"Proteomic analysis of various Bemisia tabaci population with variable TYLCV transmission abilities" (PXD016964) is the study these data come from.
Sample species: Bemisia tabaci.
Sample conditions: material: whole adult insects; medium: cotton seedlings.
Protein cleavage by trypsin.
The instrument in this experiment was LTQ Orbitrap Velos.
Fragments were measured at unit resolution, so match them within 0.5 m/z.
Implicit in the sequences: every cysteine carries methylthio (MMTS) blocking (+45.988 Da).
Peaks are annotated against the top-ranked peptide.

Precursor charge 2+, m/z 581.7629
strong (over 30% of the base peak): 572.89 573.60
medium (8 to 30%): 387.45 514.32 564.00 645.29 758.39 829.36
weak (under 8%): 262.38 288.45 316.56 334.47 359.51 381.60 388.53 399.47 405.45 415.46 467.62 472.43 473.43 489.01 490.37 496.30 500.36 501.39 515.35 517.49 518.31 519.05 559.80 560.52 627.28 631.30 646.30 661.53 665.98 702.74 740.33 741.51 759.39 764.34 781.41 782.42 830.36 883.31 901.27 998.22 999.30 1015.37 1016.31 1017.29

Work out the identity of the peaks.
precursor-H2O^2 = 572.89, precursor-NH3^2 = 573.60, y5 = 645.29, y6 = 758.39, y7 = 829.36, b4-H2O = 387.45, y4 = 514.32, y8^2 = 489.01, y9^2 = 517.49, b5-H2O = 500.36, y5 iso1 = 646.30, y6 iso1 = 759.39, y3 = 399.47, y5-H2O = 627.28, y7 iso1 = 830.36, b9 = 1016.31, y4-H2O = 496.30, y4 iso1 = 515.35, b4-H2O iso1 = 388.53, b5-H2O iso1 = 501.39, b9 iso1 = 1017.29

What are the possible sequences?
EGFALMDHDK
Posterior probability: 99%
Next best: -

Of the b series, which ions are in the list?
b9.

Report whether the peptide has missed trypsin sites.
None were missed.

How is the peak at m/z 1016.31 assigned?
m/z 1016.31 = b9; the first 9 residues (EGFALMDHD), charge 1+.

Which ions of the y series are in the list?
y3, y4, y5, y6, y7, y8 and y9.